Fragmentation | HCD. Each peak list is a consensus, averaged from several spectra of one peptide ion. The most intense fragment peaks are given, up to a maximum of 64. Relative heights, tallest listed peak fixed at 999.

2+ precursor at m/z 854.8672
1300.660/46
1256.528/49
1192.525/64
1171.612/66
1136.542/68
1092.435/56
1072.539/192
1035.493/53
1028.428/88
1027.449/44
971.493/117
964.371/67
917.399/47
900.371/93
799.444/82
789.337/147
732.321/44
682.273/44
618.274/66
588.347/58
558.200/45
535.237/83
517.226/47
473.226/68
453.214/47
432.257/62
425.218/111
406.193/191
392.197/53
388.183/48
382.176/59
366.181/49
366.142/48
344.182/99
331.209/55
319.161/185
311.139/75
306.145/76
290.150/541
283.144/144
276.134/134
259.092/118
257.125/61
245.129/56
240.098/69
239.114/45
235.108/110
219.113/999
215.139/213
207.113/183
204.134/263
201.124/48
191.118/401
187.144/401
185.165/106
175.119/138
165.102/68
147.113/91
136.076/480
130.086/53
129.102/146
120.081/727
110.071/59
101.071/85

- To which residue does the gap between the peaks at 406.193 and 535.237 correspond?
  A difference of 129.044 is observed; it matches glutamate (E), residue mass 129.043.

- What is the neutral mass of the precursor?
  1707.720 Da, i.e. (m/z − 1.00728) × 2.

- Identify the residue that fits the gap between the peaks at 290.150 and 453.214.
  Observed 163.064, residue mass 163.063, matched to tyrosine (Y).

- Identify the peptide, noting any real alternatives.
  FAAYFQQGNM(ox)ESN(deam)GK, probability 0.99

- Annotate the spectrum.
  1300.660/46 ?
1256.528/49 y11
1192.525/64 y11-CH4SO
1171.612/66 ?
1136.542/68 ?
1092.435/56 y10-NH3
1072.539/192 ?
1035.493/53 ?
1028.428/88 ?
1027.449/44 ?
971.493/117 ?
964.371/67 y9-NH3
917.399/47 y9-CH4SO
900.371/93 ?
799.444/82 ?
789.337/147 y8-CH4SO
732.321/44 y7-CH4SO
682.273/44 y6
618.274/66 y6-CH4SO
588.347/58 ?
558.200/45 ?
535.237/83 y5
517.226/47 y5-H2O
473.226/68 ?
453.214/47 b4
432.257/62 ?
425.218/111 a4
406.193/191 y4
392.197/53 ?
388.183/48 y4-H2O
382.176/59 int. AYF
366.181/49 ?
366.142/48 ?
344.182/99 ?
331.209/55 ?
319.161/185 y3
311.139/75 int. YF
306.145/76 int. AAY
290.150/541 b3
283.144/144 int. YF-CO
276.134/134 int. FQ
259.092/118 ?
257.125/61 int. QQ
245.129/56 ?
240.098/69 ?
239.114/45 ?
235.108/110 int. AY
219.113/999 b2
215.139/213 ?
207.113/183 int. AY-CO
204.134/263 y2
201.124/48 ?
191.118/401 a2
187.144/401 ?
185.165/106 ?
175.119/138 ?
165.102/68 ?
147.113/91 y1
136.076/480 imm(Y)
130.086/53 y1-NH3
129.102/146 y1-H2O
120.081/727 imm(F)
110.071/59 ?
101.071/85 imm(Q)

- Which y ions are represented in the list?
  y1, y2, y3, y4, y5, y6 and y11.

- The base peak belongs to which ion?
  m/z 219.113 is assigned as b2, that is, the first 2 residues (FA), charge 1+.